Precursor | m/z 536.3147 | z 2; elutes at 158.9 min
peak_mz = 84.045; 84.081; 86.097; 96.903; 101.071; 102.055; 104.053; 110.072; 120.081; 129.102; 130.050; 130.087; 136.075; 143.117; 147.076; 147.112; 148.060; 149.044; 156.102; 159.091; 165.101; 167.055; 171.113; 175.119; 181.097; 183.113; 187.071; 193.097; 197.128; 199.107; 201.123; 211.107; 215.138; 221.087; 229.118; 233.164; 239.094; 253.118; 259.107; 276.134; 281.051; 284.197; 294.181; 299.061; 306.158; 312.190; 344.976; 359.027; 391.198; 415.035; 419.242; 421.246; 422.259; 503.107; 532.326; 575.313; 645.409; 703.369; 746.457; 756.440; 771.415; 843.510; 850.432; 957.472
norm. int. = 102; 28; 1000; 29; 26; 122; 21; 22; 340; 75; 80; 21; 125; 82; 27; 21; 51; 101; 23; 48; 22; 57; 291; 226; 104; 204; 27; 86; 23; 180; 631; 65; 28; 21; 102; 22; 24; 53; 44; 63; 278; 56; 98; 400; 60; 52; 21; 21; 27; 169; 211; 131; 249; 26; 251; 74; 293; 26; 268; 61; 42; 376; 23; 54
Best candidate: EVPTLLLMR (99%)
Precursor mass error: -0.9 ppm; Cleavages seen: 7 of 8; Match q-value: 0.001; Source protein: SAM-dependent methyltransferase (NIES30_25645, A0A1U7IXV8); Protein positions: 285-293
Marked peaks: [(84.045, "immonium E-H2O"), (86.097, "immonium L/I"), (102.055, "a1"), (104.053, "immonium M"), (171.113, "int(PT-CO)"), (175.119, "y1"), (181.097, "int(PT-H2O)"), (197.128, "int(VP)"), (199.107, "int(PT)"), (201.123, "a2"), (211.107, "b2-H2O"), (215.138, "int(TL)"), (229.118, "b2"), (294.181, "int(PTL-H2O)"), (306.158, "y2"), (312.190, "int(PTL)"), (419.242, "y3"), (422.259, "y7^2"), (532.326, "y4"), (645.409, "y5"), (746.457, "y6"), (843.510, "y7")]

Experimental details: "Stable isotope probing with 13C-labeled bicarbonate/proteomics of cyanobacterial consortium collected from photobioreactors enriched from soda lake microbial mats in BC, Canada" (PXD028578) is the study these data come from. Derived from Phormidium sp. OSCR. Proteins were digested with trypsin. MS2 spectra: HCD, acquired on Q Exactive.